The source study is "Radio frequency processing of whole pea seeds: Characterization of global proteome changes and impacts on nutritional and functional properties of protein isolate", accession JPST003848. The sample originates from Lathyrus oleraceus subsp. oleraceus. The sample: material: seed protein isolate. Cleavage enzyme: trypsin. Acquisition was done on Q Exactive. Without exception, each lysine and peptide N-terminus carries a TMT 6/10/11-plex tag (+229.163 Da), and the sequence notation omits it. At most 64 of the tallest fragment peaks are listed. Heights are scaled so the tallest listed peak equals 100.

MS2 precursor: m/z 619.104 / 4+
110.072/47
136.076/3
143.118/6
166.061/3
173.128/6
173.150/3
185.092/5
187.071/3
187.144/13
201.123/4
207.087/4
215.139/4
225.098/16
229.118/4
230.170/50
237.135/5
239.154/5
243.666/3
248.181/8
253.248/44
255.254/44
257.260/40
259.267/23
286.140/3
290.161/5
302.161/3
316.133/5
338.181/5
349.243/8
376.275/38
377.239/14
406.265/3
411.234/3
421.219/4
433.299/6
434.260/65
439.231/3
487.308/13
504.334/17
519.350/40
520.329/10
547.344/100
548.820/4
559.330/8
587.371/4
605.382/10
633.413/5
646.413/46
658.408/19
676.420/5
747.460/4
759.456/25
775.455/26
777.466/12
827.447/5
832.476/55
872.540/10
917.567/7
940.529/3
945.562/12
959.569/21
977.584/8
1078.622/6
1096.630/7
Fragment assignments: nothing assigned
Suggested sequence: no peptide assigned
Observed mass: 2472.387 Da